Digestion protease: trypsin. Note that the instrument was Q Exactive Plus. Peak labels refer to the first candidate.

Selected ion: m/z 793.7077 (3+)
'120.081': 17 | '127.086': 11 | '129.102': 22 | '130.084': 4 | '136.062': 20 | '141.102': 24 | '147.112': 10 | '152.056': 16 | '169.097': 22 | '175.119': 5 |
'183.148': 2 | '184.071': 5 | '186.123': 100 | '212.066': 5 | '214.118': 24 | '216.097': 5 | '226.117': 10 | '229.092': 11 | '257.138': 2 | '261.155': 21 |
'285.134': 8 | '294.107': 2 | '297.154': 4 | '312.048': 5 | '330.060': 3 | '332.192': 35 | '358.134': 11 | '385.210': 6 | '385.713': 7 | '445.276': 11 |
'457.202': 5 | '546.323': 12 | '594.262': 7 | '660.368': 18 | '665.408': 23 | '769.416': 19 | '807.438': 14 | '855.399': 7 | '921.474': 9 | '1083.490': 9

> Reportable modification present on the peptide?
Modifications to report: none.

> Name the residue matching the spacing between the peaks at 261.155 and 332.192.
Between the peaks lies a gap of 71.037, matching alanine (A), for which the residue mass is 71.037.

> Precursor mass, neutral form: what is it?
2378.101 Da, from (m/z − 1.00728) × 3.

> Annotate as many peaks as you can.
  147.112 y1
  261.155 y2
  332.192 y3
  445.276 y4
  546.323 y5
  660.368 y6
  807.438 y7
  921.474 y8
  855.399 y14++
  1083.490 y18++
  214.118 b2
  129.102 y1-H2O
  130.084 y1-NH3
  186.123 a2
  216.097 NT internal
  229.092 NN internal
  257.138 HF-CO internal
  285.134 HF internal
  358.134 NNE internal
  457.202 VNNE internal
  120.081 immonium F

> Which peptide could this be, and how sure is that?
NVNNEVHFFENNNFNTIANK
ID confidence: 99%
Other contenders: n/a

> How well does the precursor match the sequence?
We calculate m/z 793.7086, so the error is -1.1 ppm.

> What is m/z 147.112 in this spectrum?
For m/z 147.112, the assignment is y1: the last residue (K), charge 1+.

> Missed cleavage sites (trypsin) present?
Missed sites: 0.

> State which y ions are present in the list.
y1, y2, y3, y4, y5, y6, y7, y8, y14 and y18.